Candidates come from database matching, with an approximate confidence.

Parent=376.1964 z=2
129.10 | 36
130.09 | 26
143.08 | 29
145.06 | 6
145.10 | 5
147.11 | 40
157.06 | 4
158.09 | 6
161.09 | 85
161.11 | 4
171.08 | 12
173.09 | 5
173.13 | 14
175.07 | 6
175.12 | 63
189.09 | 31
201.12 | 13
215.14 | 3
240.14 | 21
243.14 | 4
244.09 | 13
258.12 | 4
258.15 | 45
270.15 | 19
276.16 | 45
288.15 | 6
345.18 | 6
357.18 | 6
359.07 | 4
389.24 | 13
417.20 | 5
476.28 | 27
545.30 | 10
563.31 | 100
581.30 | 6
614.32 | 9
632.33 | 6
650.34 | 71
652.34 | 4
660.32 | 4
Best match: TSSSIEK - 99%
Mods: none
Chemical formula: C30H54N8O14
Calculated monoisotopic mass: 750.3759 Da
Precursor error: +3.1 ppm
Bonds covered: 6 of 6
Observed mass: 750.378 Da
Peaks accounted for:
ion	m/z
y1-H2O	129.10
y1-NH3	130.09
y1	147.11
int SS-H2O	157.06
a2	161.09
b2-H2O	171.08
int SI-CO	173.13
int SS	175.07
b2	189.09
int SI	201.12
int IE-CO	215.14
int IE	243.14
y2-H2O	258.15
int SSI-H2O	270.15
y2	276.16
int SSI	288.15
y3	389.24
int SSIE	417.20
y4	476.28
y5-H2O	545.30
y5	563.31
y6-H2O	632.33
y6	650.34

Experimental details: Derived from Arabidopsis thaliana. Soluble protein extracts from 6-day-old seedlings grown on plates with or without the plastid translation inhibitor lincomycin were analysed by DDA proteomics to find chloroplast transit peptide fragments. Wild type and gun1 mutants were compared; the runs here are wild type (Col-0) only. Enzymatic digestion was performed using trypsin. Instrument: Q Exactive.